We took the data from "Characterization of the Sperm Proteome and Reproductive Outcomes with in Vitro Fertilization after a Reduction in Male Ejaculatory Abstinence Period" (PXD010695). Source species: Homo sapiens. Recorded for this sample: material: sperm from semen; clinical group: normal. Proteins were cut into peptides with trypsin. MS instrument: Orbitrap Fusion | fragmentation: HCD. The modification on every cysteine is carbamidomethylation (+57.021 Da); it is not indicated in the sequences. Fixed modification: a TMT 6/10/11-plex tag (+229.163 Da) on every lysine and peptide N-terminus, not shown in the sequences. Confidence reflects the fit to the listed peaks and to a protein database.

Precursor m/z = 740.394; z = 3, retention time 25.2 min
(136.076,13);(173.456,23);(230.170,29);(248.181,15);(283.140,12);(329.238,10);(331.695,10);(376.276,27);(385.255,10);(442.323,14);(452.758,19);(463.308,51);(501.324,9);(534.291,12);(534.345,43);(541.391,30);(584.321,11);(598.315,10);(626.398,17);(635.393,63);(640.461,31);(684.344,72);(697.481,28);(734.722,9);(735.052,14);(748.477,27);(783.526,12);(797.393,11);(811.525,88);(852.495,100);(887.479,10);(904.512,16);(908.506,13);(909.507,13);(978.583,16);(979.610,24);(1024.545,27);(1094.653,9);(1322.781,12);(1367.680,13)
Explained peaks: 136.076 is immonium Y, 230.170 is whole tag, 331.695 is b3++, 385.255 is y3, 452.758 is b5++, 534.291 is b6++, 598.315 is b7++, 626.398 is y5, 684.344 is b9++, 734.722 is precursor-NH3+++, 735.052 is precursor-NH3+++ iso1, 797.393 is b11++, 852.495 is y7, 887.479 is b5-NH3, 904.512 is b5, 1024.545 is y9, 1367.680 is b9
Possible identities:
1. RFEIEYQGDPELQPIR [90%]
Chemical formula: C97[13C]4H156N25[15N]O30
Backbone bonds with an ion: 7 of 15
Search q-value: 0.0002
Precursor neutral mass: 2218.160 Da
Order not fixed by the main ion series: R1-E3, I4-E5, G8-D9, P10-E11, L12-Q13, P14-R16
Likely also present: VIVVGNPANTNCLTASK (3+, m/z 739.42): 376.276 is y1, 442.323 is b2, 463.308 is y2, 534.345 is y3, 541.391 is b3, 635.393 is y4, 640.461 is b4, 697.481 is b5, 748.477 is y5, 811.525 is b6, 908.506 is y6, 979.610 is b8